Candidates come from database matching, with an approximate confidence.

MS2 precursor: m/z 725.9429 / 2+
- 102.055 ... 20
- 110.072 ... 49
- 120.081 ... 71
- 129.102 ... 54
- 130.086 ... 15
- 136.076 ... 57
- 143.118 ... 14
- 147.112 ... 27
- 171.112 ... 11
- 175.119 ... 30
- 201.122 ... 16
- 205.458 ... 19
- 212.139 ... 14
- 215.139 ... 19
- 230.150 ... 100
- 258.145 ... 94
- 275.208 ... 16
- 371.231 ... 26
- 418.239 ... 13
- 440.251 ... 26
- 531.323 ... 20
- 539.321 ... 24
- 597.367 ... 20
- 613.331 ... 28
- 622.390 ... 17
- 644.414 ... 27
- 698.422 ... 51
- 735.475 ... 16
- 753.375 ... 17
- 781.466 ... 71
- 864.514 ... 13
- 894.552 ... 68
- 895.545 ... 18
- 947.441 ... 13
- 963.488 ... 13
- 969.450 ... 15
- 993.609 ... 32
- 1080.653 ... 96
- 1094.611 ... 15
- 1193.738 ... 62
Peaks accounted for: 230.150 = a2, 1080.653 = y10, 258.145 = b2, 781.466 = y7, 894.552 = y8, 1193.738 = y11, 110.072 = immonium H, 993.609 = y9, 175.119 = y1, 644.414 = y6, 440.251 = b4-H2O, 371.231 = b3, 539.321 = b5-H2O, 597.367 = y11++, 531.323 = y5, 215.139 = int IT, 201.122 = int IS, 418.239 = y4
Candidate: (+57.02)-SLISVIHLITAAR
ID confidence: possible
Observed mass: 1449.871 Da

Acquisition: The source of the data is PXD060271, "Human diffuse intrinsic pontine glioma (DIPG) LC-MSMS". Organism(s): Homo sapiens. Sample details: material: cells; extract: anti-Flag immunoprecipitation. Protein cleavage by trypsin. Instrument: Q Exactive HF; fragmentation: HCD.